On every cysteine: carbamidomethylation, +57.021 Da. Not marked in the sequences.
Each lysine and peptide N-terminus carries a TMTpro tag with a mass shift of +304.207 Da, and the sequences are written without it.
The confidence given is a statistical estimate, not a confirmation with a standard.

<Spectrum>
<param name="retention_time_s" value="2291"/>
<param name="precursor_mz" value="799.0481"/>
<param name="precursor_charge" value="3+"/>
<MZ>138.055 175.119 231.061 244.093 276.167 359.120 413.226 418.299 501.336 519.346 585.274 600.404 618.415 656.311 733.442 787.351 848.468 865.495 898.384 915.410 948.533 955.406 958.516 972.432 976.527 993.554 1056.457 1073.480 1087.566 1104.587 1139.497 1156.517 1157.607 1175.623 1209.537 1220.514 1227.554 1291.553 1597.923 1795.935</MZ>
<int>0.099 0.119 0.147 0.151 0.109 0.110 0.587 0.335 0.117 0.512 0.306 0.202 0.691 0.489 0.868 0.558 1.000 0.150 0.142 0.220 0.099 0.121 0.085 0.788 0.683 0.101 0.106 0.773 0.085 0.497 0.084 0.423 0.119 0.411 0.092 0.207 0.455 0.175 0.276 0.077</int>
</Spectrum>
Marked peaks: y1 +R at 175.12, y2 +T at 276.17, y3 +H at 413.23, y5 +GD at 585.27, y6 +A at 656.31, y7 +M at 787.35, y8 +Q at 915.41, y9 +G at 972.43, y10 +T at 1073.48, y11 +M[Oxidation] at 1220.51, y12 +A at 1291.55, b1 +L at 418.30, b2 +T at 519.35, b3 +V at 618.42, b4 +D at 733.44, b5 +D at 848.47, b6 +Q at 976.53, b7 +Q at 1104.59, b8 +A at 1175.62, y8-NH3 at 898.38, y9-NH3 at 955.41, y10-NH3 at 1056.46, y11-CH4SO at 1156.52, y12-CH4SO at 1227.55, b2-H2O at 501.34, b3-H2O at 600.40, b6-H2O at 958.52, b7-NH3 at 1087.57, b8-H2O at 1157.61, a6 at 948.53, internal-DD at 231.06, internal-DQ at 244.09, internal-DDQ at 359.12
Possible peptides: {"LTVDDQQAM[Oxidation]TGQMAGDHTR": "99%"}
Chemical formula: C90[13C]7H160N28[15N]2O36S2
Calculated monoisotopic mass: 2394.1228 Da
Mass error: -0.2 ppm
Share of listed intensity explained: 93%
Precursor neutral mass: 2394.122 Da
Residues the ladder does not order: G15-D16

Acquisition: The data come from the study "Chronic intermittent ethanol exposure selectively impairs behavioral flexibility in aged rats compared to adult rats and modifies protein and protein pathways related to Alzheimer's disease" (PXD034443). In terms of species, the sample is from Rattus norvegicus. The sample: material: hippocampus; time: young adult (8 weeks old at start); tmt mix: ethanol gavage and water gavage rats; fraction: 15. The protein sample was treated with trypsin for digestion. Source instrument: Q Exactive HF.